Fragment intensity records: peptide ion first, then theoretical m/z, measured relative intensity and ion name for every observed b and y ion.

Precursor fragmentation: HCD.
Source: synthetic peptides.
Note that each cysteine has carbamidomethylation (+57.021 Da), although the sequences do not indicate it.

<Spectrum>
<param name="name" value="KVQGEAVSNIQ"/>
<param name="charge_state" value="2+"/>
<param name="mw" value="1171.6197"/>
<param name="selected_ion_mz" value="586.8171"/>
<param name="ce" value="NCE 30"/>
<mz_array>147.076 228.171 260.160 356.229 356.703 374.203 400.219 457.241 461.235 513.783 542.293 613.330 712.399 799.431 913.474 1026.558</mz_array>
<intensity_array>100 3 32 6 4 3 3 3 5 8 9 21 37 12 72 39</intensity_array>
<assignment>"y1" "b2" "y2" "b3" "b7^2" "y3" "b8^2" "b9^2" "y4" "b10^2" "b5" "b6" "b7" "b8" "b9" "b10"</assignment>
</Spectrum>

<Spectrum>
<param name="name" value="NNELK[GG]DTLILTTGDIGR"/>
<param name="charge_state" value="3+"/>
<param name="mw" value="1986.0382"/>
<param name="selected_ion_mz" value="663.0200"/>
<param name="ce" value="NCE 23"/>
<mz_array>229.093 232.140 345.224 358.136 360.188 416.730 460.251 465.220 471.220 473.272 517.273 521.762 578.304 618.321 634.846 685.370 713.358 719.368 758.920 832.452 879.983 945.536 1042.516 1155.600 1268.684</mz_array>
<intensity_array>13 3 12 11 8 7 6 2 9 3 60 16 22 56 11 14 5 100 4 53 3 12 28 20 4</intensity_array>
<assignment>"b2" "y2" "y3" "b3" "y7^2" "y8^2" "y4" "b7^2" "b4" "y9^2" "y5" "b8^2" "b9^2" "y6" "b10^2" "b11^2" "b5" "y7" "y13^2" "y8" "y15^2" "y9" "b8" "b9" "b10"</assignment>
</Spectrum>

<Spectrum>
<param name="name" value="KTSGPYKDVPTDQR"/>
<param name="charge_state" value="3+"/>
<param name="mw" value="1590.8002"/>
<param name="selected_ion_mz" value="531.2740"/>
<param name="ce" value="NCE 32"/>
<mz_array>175.119 230.150 303.178 308.656 358.190 374.203 418.204 439.224 471.256 479.751 488.759 519.252 537.285 609.809 616.305 634.320 638.320 645.322 681.836 715.373 732.360 762.414 830.400 877.441 958.495 976.510</mz_array>
<intensity_array>2 3 55 35 1 2 4 20 2 6 14 12 1 3 100 10 6 8 19 13 27 7 19 7 4 8</intensity_array>
<assignment>"y1" "b2" "y2" "y5^2" "y6^2" "b4" "y3" "b8^2" "b5" "y8^2" "b9^2" "y4" "b10^2" "y10^2" "y5" "b6" "y11^2" "b12^2" "y12^2" "y6" "y13^2" "b7" "y7" "b8" "y8" "b9"</assignment>
</Spectrum>

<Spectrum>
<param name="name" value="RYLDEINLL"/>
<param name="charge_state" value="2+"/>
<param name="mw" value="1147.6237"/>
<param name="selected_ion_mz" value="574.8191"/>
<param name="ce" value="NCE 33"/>
<mz_array>132.102 245.186 339.166 433.256 509.272 548.283 677.325 790.409 904.452 1017.536</mz_array>
<intensity_array>8 12 2 5 4 19 73 33 100 10</intensity_array>
<assignment>"y1" "y2" "b5^2" "b3" "b8^2" "b4" "b5" "b6" "b7" "b8"</assignment>
</Spectrum>

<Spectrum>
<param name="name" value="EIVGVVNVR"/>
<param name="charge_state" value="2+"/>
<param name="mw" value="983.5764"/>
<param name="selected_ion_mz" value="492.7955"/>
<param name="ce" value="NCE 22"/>
<mz_array>175.119 243.134 274.187 293.687 322.198 342.202 371.732 388.230 399.224 428.274 487.299 498.292 586.367 643.389 742.457</mz_array>
<intensity_array>2 41 2 3 3 8 50 18 5 1 80 5 15 100 77</intensity_array>
<assignment>"y1" "b2" "y2" "y5^2" "y6^2" "b3" "y7^2" "y3" "b4" "y8^2" "y4" "b5" "y5" "y6" "y7"</assignment>
</Spectrum>

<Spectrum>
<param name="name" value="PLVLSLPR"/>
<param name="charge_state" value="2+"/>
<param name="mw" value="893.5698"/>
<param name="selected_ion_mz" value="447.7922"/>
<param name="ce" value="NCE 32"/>
<mz_array>175.119 211.144 272.172 310.213 385.256 423.297 472.288 585.372 684.440 797.524</mz_array>
<intensity_array>4 67 8 18 4 1 35 63 100 35</intensity_array>
<assignment>"y1" "b2" "y2" "b3" "y3" "b4" "y4" "y5" "y6" "y7"</assignment>
</Spectrum>

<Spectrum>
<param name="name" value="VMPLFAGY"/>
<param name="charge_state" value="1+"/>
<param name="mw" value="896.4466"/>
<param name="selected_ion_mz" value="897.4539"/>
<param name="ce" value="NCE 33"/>
<mz_array>182.081 231.116 239.103 310.140 328.169 441.253 457.208 588.321 659.359 667.345 716.380 798.385</mz_array>
<intensity_array>5 40 35 12 34 23 35 5 9 100 4 6</intensity_array>
<assignment>"y1" "b2" "y2" "y3" "b3" "b4" "y4" "b5" "b6" "y6" "b7" "y7"</assignment>
</Spectrum>

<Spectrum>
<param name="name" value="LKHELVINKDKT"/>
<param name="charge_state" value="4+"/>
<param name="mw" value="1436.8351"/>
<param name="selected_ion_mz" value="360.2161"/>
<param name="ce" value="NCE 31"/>
<mz_array>120.066 242.186 248.160 303.166 311.190 360.724 363.187 379.245 409.243 491.282 508.288 605.325 621.372 718.409 720.440</mz_array>
<intensity_array>53 24 47 13 24 28 62 29 16 73 96 100 55 36 41</intensity_array>
<assignment>"y1" "b2" "y2" "y5^2" "b5^2" "b6^2" "y3" "b3" "y7^2" "y4" "b4" "y5" "b5" "y6" "b6"</assignment>
</Spectrum>

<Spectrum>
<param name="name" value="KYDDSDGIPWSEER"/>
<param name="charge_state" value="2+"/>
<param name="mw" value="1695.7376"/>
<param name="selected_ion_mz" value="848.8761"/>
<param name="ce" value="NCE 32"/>
<mz_array>175.119 292.166 304.162 407.193 433.204 520.236 522.219 706.315 724.278 781.300 803.368 894.384 916.452 973.474 1088.501 1175.533 1290.560 1405.587 1568.650</mz_array>
<intensity_array>9 5 10 8 2 7 9 4 11 3 100 26 5 34 8 18 12 16 9</intensity_array>
<assignment>"y1" "b2" "y2" "b3" "y3" "y4" "b4" "y5" "b6" "b7" "y6" "b8" "y7" "y8" "y9" "y10" "y11" "y12" "y13"</assignment>
</Spectrum>

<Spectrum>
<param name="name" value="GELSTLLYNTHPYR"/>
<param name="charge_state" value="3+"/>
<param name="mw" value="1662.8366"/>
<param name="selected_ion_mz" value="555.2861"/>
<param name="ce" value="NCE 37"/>
<mz_array>175.119 187.071 286.651 300.155 337.174 338.182 387.187 394.196 435.235 475.728 488.235 532.270 572.294 588.812 601.319 639.336 673.342 682.852 787.385 950.448 1063.532 1176.616 1277.664</mz_array>
<intensity_array>21 83 5 13 4 6 4 10 100 29 5 26 31 9 4 4 27 4 51 77 33 7 2</intensity_array>
<assignment>"y1" "b2" "y4^2" "b3" "y5^2" "y2" "b4" "y6^2" "y3" "y7^2" "b5" "y8^2" "y4" "y9^2" "b6" "y10^2" "y5" "y11^2" "y6" "y7" "y8" "y9" "y10"</assignment>
</Spectrum>

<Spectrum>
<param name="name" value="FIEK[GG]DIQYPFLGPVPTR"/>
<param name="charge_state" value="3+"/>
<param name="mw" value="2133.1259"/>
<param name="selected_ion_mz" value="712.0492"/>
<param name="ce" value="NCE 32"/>
<mz_array>175.119 261.160 285.174 373.219 390.202 472.288 492.287 494.759 569.341 573.819 626.362 632.340 694.390 698.351 739.446 747.367 860.451 886.515 983.567 988.510 1146.631 1151.573 1395.694 1502.800</mz_array>
<intensity_array>5 11 4 23 3 2 11 1 46 2 100 3 2 2 49 5 7 21 65 11 9 9 2 2</intensity_array>
<assignment>"y1" "b2" "y5^2" "y3" "b3" "y4" "y9^2" "b7^2" "y5" "y10^2" "y6" "b4" "y12^2" "b10^2" "y7" "b5" "b6" "y8" "y9" "b7" "y10" "b8" "b10" "y13"</assignment>
</Spectrum>

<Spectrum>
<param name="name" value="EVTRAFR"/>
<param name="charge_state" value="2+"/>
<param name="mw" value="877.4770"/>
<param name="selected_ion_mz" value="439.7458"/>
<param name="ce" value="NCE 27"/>
<mz_array>175.119 229.118 322.187 375.224 393.224 486.267 557.304 704.373</mz_array>
<intensity_array>87 23 22 100 35 12 11 55</intensity_array>
<assignment>"y1" "b2" "y2" "y6^2" "y3" "b4" "b5" "b6"</assignment>
</Spectrum>